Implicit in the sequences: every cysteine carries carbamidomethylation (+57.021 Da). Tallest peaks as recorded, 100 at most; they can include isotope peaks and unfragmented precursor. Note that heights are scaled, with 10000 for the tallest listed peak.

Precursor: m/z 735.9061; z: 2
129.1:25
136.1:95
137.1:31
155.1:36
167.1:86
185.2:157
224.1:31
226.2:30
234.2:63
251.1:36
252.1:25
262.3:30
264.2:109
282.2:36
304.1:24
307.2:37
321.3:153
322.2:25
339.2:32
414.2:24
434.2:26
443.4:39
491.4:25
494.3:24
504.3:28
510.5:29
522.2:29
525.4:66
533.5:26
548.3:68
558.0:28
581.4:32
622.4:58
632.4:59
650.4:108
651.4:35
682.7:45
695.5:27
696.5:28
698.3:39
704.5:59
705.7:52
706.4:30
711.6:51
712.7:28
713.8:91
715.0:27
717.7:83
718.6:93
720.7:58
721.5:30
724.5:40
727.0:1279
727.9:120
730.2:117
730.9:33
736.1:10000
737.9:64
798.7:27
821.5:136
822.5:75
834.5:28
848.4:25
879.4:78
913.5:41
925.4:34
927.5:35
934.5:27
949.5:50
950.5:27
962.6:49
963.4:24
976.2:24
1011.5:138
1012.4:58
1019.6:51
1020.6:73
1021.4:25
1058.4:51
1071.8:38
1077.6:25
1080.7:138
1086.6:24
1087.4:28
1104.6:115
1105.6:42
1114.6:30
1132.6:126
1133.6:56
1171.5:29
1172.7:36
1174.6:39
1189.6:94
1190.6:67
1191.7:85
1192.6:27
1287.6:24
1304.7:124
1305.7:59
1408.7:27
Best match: R[+10.0083]LNQQPSQGLGPR[+10.0083]
Confidence: 0.99
Monoisotopic mass: 1469.7966 Da
Intensity explained: 21%
Bond coverage: 11 of 12
Stretches of unproven order: N3-Q4
Ion assignments:
- 185.2: y1
- 282.2: y2
- 339.2: y3
- 724.5: y7
- 821.5: y8
- 949.5: y9
- 1191.7: y11
- 1304.7: y12
- 522.2: b4
- 650.4: b5
- 834.5: b7
- 962.6: b8
- 1019.6: b9
- 1132.6: b10
- 1189.6: b11
- 264.2: y2-H2O
- 321.3: y3-H2O
- 1174.6: y11-NH3
- 262.3: b2-H2O
- 504.3: b4-H2O
- 632.4: b5-H2O
- 1114.6: b10-H2O
- 1171.5: b11-H2O
- 1172.7: b11-NH3
- 622.4: a5
- 934.5: a8
- 1104.6: a10
- 727.0: precursor-H2O++
- 651.4: b5 iso1
- 822.5: y8 iso1
- 950.5: y9 iso1
- 963.4: b8 iso1
- 1133.6: b10 iso1
- 1190.6: b11 iso1
- 1192.6: y11 iso1
- 1305.7: y12 iso1

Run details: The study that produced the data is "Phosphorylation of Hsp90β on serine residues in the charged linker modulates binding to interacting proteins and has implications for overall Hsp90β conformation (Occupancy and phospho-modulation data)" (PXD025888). Species sampled: Homo sapiens. Instrument for these spectra: Orbitrap Fusion. Expect fragment mass errors of up to 0.5 m/z.